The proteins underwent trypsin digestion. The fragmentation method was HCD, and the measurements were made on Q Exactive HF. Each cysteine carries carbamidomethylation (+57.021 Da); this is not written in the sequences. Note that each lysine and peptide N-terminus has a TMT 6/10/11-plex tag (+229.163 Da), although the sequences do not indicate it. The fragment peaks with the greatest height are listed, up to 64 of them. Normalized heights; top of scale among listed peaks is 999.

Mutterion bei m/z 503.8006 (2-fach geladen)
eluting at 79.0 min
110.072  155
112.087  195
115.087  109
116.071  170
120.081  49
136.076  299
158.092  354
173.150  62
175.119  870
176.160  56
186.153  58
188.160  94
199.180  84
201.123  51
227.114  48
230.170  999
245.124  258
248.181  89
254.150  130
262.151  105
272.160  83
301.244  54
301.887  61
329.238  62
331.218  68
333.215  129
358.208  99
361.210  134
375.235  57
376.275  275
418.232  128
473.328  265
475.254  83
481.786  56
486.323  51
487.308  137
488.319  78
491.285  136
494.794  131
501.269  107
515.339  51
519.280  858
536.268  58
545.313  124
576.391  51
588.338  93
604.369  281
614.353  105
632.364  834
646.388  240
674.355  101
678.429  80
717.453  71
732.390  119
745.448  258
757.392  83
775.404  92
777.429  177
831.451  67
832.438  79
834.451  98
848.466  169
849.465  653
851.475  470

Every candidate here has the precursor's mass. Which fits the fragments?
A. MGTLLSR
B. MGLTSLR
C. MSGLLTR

Selected: A, MGTLLSR. b and y ions matched: 10 for A, 6 for B and 3 for C.

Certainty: 99%
Peak identities:
* 230.170 = intact tag
* 175.119 = y1
* 519.280 = b3
* 632.364 = b4
* 158.092 = y1-NH3
* 604.369 = a4
* 245.124 = y2-NH3
* 745.448 = b5
* 646.388 = y6
* 112.087 = imm R-NH3
* 491.285 = a3
* 361.210 = b1
* 494.794 = precursor-H2O++
* 254.150 = internal-GTL-H2O
* 333.215 = a1
* 418.232 = b2
* 501.269 = b3-H2O
* 614.353 = b4-H2O
* 262.151 = y2
* 358.208 = y3-NH3
* 272.160 = internal-GTL
* 488.319 = y4
* 717.453 = a5
* 375.235 = y3
* 201.123 = internal-LS